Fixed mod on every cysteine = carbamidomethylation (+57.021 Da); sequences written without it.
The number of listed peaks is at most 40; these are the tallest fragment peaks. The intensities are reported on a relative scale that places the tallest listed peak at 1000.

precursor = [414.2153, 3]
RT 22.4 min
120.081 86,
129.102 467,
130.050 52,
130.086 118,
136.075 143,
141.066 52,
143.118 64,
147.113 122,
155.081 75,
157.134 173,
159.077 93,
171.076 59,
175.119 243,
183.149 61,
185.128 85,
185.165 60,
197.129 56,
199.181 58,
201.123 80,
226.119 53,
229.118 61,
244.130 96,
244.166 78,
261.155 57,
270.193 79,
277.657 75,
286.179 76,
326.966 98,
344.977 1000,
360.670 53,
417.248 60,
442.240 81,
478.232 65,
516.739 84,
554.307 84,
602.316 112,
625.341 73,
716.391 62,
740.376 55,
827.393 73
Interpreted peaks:
* 175.119 = y1 +R
* 417.248 = y3 +IE
* 554.307 = y4 +H
* 277.657 = y4++
* 625.341 = y5 +A
* 740.376 = y6 +D
* 827.393 = y7 +S
* 478.232 = y9++ +GA
* 286.179 = b3 +LTA
* 197.129 = b2-H2O
Assignment: LTAGASDAHIER
Conf.: 99%
PTMs: none
Calculated monoisotopic mass: 1239.6208 Da
Cleavages seen: 7 of 11
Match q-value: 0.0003
Source protein: Protein transport protein SEC31 (SEC31_2, A0ABP0CMB9)
Residues: 105-116
Order taken from the database: L1-A3, G4-A5, I10-E11

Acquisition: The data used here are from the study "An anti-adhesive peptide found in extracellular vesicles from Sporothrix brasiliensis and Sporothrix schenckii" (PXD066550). The sample originates from Sporothrix sp. Proteins were subjected to digestion with trypsin. Data were collected with HCD fragmentation on Orbitrap Exploris 480.